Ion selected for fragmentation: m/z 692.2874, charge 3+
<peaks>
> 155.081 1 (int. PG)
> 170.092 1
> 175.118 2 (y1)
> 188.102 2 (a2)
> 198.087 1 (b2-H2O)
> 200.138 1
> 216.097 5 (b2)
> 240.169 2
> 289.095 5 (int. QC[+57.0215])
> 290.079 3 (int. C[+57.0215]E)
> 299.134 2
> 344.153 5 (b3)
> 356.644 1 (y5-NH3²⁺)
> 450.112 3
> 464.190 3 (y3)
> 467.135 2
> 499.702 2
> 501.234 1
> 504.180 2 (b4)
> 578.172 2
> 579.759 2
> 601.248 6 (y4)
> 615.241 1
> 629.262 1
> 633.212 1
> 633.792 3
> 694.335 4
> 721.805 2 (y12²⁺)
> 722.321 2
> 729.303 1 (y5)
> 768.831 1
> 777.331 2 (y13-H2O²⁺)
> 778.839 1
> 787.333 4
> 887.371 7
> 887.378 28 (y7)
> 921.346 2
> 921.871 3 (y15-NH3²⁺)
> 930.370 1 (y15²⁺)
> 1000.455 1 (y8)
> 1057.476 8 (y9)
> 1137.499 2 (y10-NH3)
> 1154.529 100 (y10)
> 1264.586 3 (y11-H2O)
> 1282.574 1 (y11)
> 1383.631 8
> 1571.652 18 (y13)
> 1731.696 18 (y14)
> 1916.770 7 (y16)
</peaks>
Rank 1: [+57.0215]-TGQC[+57.0215]EC[+57.0215]QPGITGQHC[+57.0215]ER
Est. probability: 85%
Not ruled out: none in contention
Formula: C79H127N29O31S3 | Calculated monoisotopic mass: 2073.8415 Da | Error: -0.5 ppm | Intensity explained: 82% | Bonds covered: 14 of 16 | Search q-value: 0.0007 | Protein match: Laminin subunit gamma-1 (LAMC1, P11047) | Protein positions: 951-967 | Protein's organism: Homo sapiens

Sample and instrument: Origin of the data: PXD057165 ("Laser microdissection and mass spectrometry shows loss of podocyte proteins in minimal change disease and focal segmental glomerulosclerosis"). This sample is of Homo sapiens origin. FFPE kidney sections on PEN slides, deparaffinized; glomeruli laser-microdissected; proteins extracted by heating at 98°C in Tris/zwittergent, reduced with TCEP, alkylated with iodoacetamide, digested with trypsin/LysC; label-free LC-MS/MS on Q Exactive. Conditions of this sample: material: kidney glomeruli (laser-microdissected, FFPE biopsy); clinical group: control (time zero kidney transplant). The protease used was trypsin. These spectra were measured on Q Exactive.